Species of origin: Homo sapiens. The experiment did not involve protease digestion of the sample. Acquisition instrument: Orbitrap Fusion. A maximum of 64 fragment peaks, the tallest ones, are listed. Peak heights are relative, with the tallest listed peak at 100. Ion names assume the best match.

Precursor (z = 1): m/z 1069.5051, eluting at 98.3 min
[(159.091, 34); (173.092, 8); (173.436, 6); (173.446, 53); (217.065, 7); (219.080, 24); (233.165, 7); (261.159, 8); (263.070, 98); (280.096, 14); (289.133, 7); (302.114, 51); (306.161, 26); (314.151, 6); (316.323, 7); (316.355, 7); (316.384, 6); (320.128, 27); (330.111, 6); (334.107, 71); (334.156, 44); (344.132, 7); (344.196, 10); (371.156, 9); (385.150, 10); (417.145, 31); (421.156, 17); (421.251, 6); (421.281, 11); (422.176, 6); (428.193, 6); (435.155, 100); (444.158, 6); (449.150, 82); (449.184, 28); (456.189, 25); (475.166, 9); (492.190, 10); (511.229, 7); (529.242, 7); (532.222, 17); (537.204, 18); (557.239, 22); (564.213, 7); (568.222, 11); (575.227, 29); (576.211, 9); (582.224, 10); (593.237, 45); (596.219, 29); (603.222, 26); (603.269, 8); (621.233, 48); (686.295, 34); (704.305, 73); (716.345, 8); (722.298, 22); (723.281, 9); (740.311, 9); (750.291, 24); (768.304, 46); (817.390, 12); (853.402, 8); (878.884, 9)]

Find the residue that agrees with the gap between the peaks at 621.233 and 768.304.
Gap 147.071: phenylalanine (F), residue mass 147.068.

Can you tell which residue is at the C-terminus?
V = valine.

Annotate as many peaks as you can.
| m/z | ion |
|---|---|
| 173.092 | b2 |
| 320.128 | b3 |
| 435.155 | b4 |
| 621.233 | b5 |
| 768.304 | b6 |
| 371.156 | b4-CH4SO |
| 417.145 | b4-H2O |
| 557.239 | b5-CH4SO |
| 603.222 | b5-H2O |
| 704.305 | b6-CH4SO |
| 750.291 | b6-H2O |
| 817.390 | b7-CH4SO |
| 593.237 | a5 |
| 740.311 | a6 |
| 334.107 | int AM[Oxidation]D |
| 449.150 | int M[Oxidation]DW |
| 449.184 | int DWF |
| 596.219 | int M[Oxidation]DWF |
| 159.091 | imm. W |

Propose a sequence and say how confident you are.
TAM[Oxidation]DWFIAV
Confidence: 0.99

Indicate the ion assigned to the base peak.
m/z 435.155 is assigned as b4, that is, the first 4 residues (TAMD), charge 1+.